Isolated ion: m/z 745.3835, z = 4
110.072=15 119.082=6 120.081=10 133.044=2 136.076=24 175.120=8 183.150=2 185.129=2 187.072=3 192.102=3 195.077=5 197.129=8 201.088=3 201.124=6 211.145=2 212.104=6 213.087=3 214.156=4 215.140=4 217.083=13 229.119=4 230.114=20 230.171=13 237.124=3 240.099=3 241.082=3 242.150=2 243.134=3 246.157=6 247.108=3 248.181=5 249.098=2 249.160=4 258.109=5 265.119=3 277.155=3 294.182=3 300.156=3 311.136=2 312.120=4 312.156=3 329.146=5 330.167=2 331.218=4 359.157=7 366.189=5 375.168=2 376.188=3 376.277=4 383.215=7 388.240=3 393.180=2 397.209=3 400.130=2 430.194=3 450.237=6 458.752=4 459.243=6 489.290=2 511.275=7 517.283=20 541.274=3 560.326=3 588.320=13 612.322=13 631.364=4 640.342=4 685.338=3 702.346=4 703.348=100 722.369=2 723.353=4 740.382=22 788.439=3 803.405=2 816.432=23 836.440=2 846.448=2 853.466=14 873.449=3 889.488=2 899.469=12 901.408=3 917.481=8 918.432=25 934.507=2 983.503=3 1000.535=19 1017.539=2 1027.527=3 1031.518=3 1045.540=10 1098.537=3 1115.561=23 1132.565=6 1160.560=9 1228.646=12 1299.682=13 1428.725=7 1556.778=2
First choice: [TMT6plex]-TGEAN[Deamidated]LTQLYTQEALDFIQTQHAR
Est. probability: 99%
Chemical formula: C127[13C]4H205N34[15N]O44
Precursor error: +2.2 ppm
Explained intensity: 79%
Observed mass: 2977.505 Da
Explained peaks: 703.35: b5+; 136.08: Y immonium; 816.43: b6+; 1115.56: y9+; 740.38: y6+; 230.11: int TQ; 517.28: b3+; 1000.54: y8+; 110.07: H immonium; 853.47: y7+; 230.17: tag ion; 1299.68: y11+; 612.32: y5+; 588.32: b4+; 1228.65: y10+; 899.47: b7-H2O+; 1045.54: b8+; 120.08: F immonium; 917.48: b7+; 197.13: int LT-H2O; 175.12: y1+; 1428.73: y12+; 383.22: y3+; 359.16: int TQE; 511.28: y4+; 201.12: int N[Deamidated]L-CO; 246.16: y2+; 212.10: int TQ-H2O; 258.11: int QE; 329.15: int QEA; 366.19: y3-NH3+; 249.16: int LY-CO; 229.12: int N[Deamidated]L; 331.22: b1+; 214.16: int QL-CO; 215.14: int LT; 723.35: y6-NH3+; 201.09: int EA; 187.07: int GE; 247.11: int YT-H2O; 300.16: int AN[Deamidated]L; 430.19: int TQEA; 1031.52: y17++; 685.34: b5-H2O+; 788.44: a6+; 237.12: int YT-CO; 312.16: int N[Deamidated]LT-H2O; 983.50: y8-NH3+; 1027.53: b8-H2O+; 240.10: int QE-H2O; 560.33: a4+; 277.16: int LY; 1098.54: y9-NH3+; 388.24: b2+; 376.19: int LDF; 265.12: int YT; 311.14: int QEA-H2O; 375.17: int YTQ-H2O; 1017.54: a8+; 722.37: y6-H2O+; 242.15: int QL; 489.29: a3+; 889.49: a7+; 836.44: y7-NH3+; 330.17: int N[Deamidated]LT; 393.18: int YTQ; 185.13: int AL; 1556.78: y13+

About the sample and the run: The sample material stems from Mus musculus. The sample: strain: C57BL/6J; material: pancreatic islets.